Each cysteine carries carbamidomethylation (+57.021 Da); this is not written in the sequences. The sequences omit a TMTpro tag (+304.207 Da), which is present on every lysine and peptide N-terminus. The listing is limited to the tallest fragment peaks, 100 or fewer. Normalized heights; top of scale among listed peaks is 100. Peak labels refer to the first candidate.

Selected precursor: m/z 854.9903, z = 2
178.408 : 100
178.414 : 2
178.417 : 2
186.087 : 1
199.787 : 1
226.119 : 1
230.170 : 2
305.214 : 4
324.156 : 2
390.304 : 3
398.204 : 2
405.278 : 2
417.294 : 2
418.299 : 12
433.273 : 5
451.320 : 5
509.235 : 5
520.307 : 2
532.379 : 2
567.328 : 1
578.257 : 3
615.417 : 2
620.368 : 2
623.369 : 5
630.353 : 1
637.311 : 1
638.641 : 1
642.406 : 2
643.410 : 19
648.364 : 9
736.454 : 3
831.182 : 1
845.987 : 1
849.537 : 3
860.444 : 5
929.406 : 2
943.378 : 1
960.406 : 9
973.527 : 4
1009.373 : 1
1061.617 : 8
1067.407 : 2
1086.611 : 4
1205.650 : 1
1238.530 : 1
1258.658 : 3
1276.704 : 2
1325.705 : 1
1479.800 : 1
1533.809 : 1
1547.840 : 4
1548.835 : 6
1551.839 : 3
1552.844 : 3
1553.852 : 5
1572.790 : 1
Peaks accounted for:
305.214: whole tag
405.278: a1
433.273: b1
451.320: y1
520.307: b2
620.368: a3
623.369: y3
630.353: b3-18
648.364: b3
736.454: y4
845.987: p-18^2
849.537: y5
860.444: b5
973.527: b6
1061.617: y7
1086.611: b7
1258.658: b9
1276.704: y9
Top candidate: QSQPDLIGDK
Chance of being right: 99%
PTMs: only the fixed ones | Error: +0.5 ppm | Matched intensity: 24% | Bond coverage: 7 of 9 | Source protein: Protein O-GlcNAcase (OGA, O60502) | Location: 745-754 | Observed mass: 1707.966 Da

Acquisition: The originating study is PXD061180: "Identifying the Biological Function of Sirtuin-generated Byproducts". In terms of species, the sample is from Homo sapiens. Sample details: strain: HCT116; material: cell lysate; extract: soluble fraction after 48-58 °C heat gradient; multiplexed treatments: water control, O-acetyl-ADP-ribose, ADP-ribose, nicotinamide, NAD, AMP (1 mM each). Proteins were cut into peptides with trypsin. Note that the data were acquired on Orbitrap Fusion Lumos with HCD fragmentation.